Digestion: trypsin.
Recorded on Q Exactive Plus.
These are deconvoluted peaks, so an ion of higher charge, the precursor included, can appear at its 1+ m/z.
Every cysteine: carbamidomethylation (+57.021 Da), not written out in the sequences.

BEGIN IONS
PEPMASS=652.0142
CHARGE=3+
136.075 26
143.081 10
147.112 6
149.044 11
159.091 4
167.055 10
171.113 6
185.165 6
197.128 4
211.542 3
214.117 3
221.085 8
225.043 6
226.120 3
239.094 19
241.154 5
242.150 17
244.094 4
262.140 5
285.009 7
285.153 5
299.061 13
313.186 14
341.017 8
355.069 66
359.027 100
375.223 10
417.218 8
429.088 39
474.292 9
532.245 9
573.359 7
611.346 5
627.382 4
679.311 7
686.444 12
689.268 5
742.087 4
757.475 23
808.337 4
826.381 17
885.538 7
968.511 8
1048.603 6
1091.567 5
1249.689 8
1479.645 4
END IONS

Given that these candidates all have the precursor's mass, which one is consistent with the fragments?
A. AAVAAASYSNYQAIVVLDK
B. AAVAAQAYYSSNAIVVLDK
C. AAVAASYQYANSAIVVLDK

A; AAVAAASYSNYQAIVVLDK.

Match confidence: secure
Ions assigned: {"136.075": "immonium Y", "143.081": "b(2)", "147.112": "y(1)", "214.117": "internal-AAA", "242.150": "b(3)", "262.140": "y(2)", "313.186": "b(4)", "375.223": "y(3)", "474.292": "y(4)", "573.359": "y(5)", "686.444": "y(6)", "757.475": "y(7)", "885.538": "y(8)", "1048.603": "y(9)"}